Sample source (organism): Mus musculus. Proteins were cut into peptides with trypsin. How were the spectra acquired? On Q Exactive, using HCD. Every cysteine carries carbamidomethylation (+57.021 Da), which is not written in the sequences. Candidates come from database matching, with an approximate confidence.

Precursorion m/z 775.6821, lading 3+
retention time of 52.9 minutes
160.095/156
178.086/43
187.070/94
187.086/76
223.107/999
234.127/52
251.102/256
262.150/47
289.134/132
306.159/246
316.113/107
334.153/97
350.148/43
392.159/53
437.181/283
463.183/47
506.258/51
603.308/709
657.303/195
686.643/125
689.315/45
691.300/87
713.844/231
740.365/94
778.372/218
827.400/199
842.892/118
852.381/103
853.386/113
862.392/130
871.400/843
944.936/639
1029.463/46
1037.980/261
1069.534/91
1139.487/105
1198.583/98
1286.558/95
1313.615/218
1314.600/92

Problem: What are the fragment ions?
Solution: 506.26 is y_5, 603.31 is y_6 +P, 740.37 is y_7 +H, 827.40 is y_8 +S, 1069.53 is y_9 +K(+114.04), 1198.58 is y_10 +E, 1313.62 is y_11 +D, 657.30 is y_11^2, 713.84 is y_12^2 +I, 778.37 is y_13^2 +E, 842.89 is y_14^2 +E, 871.40 is y_15^2 +G, 944.94 is y_16^2 +F, 1037.98 is y_17^2 +W, 251.10 is b_2 +SY, 437.18 is b_3 +W, 862.39 is y_15-18^2, 1029.46 is y_17-17^2, 223.11 is a_2, 187.07 is internal GE, 306.16 is internal WF-28, 316.11 is internal GEE, 334.15 is internal WF, 350.15 is internal YW, 463.18 is internal FGEE

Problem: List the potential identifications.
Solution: SYWFGEEIDEK(+114.04)SHPGSSQK, high